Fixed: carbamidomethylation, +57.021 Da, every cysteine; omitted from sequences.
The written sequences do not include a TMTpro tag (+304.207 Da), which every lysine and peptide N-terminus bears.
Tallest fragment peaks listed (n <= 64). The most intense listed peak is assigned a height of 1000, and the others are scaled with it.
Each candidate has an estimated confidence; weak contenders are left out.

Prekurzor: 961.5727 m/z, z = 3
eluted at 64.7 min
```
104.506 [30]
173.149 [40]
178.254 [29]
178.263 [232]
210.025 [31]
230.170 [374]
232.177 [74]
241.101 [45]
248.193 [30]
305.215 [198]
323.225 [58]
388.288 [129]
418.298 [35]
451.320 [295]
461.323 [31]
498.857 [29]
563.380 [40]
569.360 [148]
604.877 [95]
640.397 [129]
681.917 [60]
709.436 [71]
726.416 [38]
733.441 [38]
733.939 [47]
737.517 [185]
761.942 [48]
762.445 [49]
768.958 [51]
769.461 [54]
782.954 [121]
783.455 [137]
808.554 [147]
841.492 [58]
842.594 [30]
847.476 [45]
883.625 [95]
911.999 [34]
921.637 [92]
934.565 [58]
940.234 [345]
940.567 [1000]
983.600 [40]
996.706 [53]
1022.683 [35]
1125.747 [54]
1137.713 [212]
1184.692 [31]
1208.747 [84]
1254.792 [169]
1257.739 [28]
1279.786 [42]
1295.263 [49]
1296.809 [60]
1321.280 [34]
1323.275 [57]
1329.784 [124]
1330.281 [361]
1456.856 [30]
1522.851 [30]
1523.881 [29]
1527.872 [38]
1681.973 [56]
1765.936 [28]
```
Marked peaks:
940.57,parent-CH4SO^3+i
940.23,parent-CH4SO^3
451.32,y1
1137.71,b5
305.22,tag ion
737.52,b1
1254.79,y5
569.36,b5^2
808.55,b2
640.40,b7^2
883.63,y2
604.88,b6^2
921.64,b3
1208.75,b6
1681.97,y10-CH4SO
1125.75,y4
996.71,y3
1279.79,b7
563.38,y4^2
1022.68,b4
461.32,b3^2
498.86,y3^2
Putative IDs:
1. KAITDAAM[Oxidation]MAEELKK | 0.80
2. KAITDAAMM[Oxidation]AEELKK | 0.10
Observed mass: 2881.696 Da

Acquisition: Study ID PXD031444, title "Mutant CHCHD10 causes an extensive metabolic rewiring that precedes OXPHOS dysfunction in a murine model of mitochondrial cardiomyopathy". The analysed material came from Mus musculus. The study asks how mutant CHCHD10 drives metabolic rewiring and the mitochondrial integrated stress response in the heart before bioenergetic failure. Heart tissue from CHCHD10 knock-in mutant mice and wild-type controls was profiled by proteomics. Proteins were subjected to digestion with trypsin. For these measurements the instrument was Orbitrap Fusion Lumos and fragmentation was done by HCD.